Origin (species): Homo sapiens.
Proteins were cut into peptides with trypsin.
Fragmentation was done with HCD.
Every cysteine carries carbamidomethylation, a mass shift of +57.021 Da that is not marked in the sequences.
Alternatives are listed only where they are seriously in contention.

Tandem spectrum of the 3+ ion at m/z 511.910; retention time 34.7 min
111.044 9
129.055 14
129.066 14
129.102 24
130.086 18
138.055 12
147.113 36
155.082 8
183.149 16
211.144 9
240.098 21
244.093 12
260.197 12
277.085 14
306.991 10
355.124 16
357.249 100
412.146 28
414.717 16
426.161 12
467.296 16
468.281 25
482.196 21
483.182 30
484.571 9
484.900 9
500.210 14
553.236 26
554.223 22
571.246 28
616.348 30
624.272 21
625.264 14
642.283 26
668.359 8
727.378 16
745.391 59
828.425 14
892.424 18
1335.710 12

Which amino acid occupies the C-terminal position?
Residue: lysine (K).

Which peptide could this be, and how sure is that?
QQDGAAAM[+15.9949]EMQPLK
Match probability: 90%

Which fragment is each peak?
| m/z | ion |
|---|---|
| 357.25 | y3 |
| 745.39 | y6 |
| 147.11 | y1 |
| 483.18 | b5-17 |
| 616.35 | y5 |
| 571.25 | b6 |
| 412.15 | b4-17 |
| 642.28 | b7 |
| 553.24 | b6-18 |
| 468.28 | y4-17 |
| 129.10 | y1-18 |
| 554.22 | b6-17 |
| 624.27 | b7-18 |
| 240.10 | b2-17 |
| 482.20 | b5-18 |
| 130.09 | y1-17 |
| 892.42 | y7 |
| 183.15 | int(PL-28) |
| 467.30 | y4-18 |
| 727.38 | y6-18 |
| 355.12 | b3-17 |
| 828.43 | y7-64 |
| 500.21 | b5 |
| 277.09 | int(M[+15.9949]E) |
| 129.07 | int(GA) |
| 244.09 | int(QD) |
| 260.20 | y2 |
| 211.14 | int(PL) |

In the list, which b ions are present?
b5, b6 and b7.